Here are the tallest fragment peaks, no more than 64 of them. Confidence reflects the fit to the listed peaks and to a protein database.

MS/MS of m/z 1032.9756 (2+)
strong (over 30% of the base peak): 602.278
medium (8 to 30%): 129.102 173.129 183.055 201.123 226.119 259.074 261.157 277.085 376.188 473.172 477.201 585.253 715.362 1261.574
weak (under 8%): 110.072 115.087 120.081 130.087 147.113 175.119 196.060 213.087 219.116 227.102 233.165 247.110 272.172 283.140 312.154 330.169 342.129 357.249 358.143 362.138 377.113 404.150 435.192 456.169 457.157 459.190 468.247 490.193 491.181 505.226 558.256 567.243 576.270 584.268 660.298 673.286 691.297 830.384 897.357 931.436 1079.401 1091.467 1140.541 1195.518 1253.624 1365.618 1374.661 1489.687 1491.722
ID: TVEM(ox)VDIGLC(cam)TDIPEDNK 0.99
Modified residues: oxidation on M4 and carbamidomethylation on C10
Calculated mass: 2063.9391 Da
Precursor mass error: -1.2 ppm
Explained intensity: 71%
Residues whose order the peaks leave open: T1-V2, G8-L9, E15-D16
Marked peaks: [(129.102, "y1-18"), (130.087, "y1-17"), (147.113, "y1"), (173.129, "a2"), (201.123, "b2"), (219.116, "int. M(ox)V-28"), (227.102, "int. PE"), (247.110, "int. M(ox)V"), (259.074, "int. EM(ox)-18"), (261.157, "y2"), (277.085, "int. EM(ox)"), (312.154, "b3-18"), (330.169, "b3"), (342.129, "int. PED"), (362.138, "int. M(ox)VD"), (377.113, "int. C(cam)TD"), (456.169, "int. PEDN"), (459.190, "b4-18"), (477.201, "b4"), (490.193, "int. LC(cam)TD"), (491.181, "int. EM(ox)VD"), (505.226, "y4"), (558.256, "b5-18"), (576.270, "b5"), (584.268, "y5-18"), (585.253, "y5-17"), (602.278, "y5"), (673.286, "b6-18"), (691.297, "b6"), (715.362, "y6"), (830.384, "y7"), (931.436, "y8"), (1091.467, "y9"), (1261.574, "y11"), (1374.661, "y12"), (1489.687, "y13")]

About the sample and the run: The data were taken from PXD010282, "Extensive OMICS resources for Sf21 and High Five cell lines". The study covers Spodoptera frugiperda and Trichoplusia ni. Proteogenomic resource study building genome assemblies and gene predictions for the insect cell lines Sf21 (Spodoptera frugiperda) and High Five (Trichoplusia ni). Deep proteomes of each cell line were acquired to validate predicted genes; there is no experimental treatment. Sample conditions: strain: Sf21; material: cells; extract: tryptic peptides, high pH reversed-phase prefractionated; method: MaxQuant Andromeda peak list, HCD FTMS. Enzyme: trypsin. Peaks come from MaxQuant's processed lists, in which most multiply charged fragments are given as 1+.